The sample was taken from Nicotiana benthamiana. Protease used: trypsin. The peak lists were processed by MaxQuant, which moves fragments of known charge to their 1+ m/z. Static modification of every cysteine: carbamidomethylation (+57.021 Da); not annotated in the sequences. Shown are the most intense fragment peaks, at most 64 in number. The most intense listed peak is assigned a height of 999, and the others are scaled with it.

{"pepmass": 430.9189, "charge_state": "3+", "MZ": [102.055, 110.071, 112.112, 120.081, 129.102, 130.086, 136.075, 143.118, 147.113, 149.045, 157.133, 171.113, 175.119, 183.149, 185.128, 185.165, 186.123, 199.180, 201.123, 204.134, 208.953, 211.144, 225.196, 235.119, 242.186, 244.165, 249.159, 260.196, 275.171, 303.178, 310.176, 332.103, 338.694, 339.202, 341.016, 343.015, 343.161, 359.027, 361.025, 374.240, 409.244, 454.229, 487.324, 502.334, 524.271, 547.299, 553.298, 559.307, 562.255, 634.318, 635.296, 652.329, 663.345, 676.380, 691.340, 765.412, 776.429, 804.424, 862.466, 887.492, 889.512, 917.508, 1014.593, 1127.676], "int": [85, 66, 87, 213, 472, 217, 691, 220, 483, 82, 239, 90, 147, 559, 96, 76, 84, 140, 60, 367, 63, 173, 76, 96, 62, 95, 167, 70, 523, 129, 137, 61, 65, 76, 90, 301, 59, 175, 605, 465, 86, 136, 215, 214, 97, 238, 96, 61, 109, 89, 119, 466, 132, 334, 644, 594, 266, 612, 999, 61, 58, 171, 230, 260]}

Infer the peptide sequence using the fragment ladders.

With m/z 430.9189 and charge 3+, the precursor has a neutral mass of 1289.735 Da.

For the y series, read from the C-terminus and start from water plus a proton (19.018):
y1 147.113: +128.095 = K
y2 204.134: +57.021 = G
y3 275.171: +71.037 = A
y4 374.240: +99.069 = V
y5 487.324: +113.084 = L/I
y? 1014.593: +527.269 = residues not identified by this step
y? 1127.676: +113.083 = L/I
The whole peptide (MH+) lies 163.07 above the last y ion, matching Y

b series, read from the N-terminus, beginning at a proton (1.007):
b? 691.340: +690.333 = residues not identified by this step
b? 804.424: +113.084 = L/I
b? 917.508: +113.084 = L/I

From b 691.340, y 1014.593 and the neutral mass: 414.18 = residues not identified by this step

From these steps alone: YL[gap 414.18]LLVAGK. L is written for L/I.

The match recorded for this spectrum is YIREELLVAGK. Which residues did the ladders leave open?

The gap of 414.18 is REE, calculated 414.186.
Total: 1289.734 Da calculated, 1289.735 Da from the precursor.

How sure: very strong, 99%
Interpreted peaks:
Y immonium: 136.075
b5: 691.340
b6: 804.424
y3: 275.171
y1: 147.113
y1-H2O: 129.102
y4: 374.240
y2: 204.134
a6: 776.429
y10: 1127.676
y9: 1014.593
y1-NH3: 130.086
y5: 487.324
b7: 917.508
a2: 249.159
a5: 663.345
y5++: 244.165
E immonium: 102.055
y2-H2O: 186.123
a7: 889.512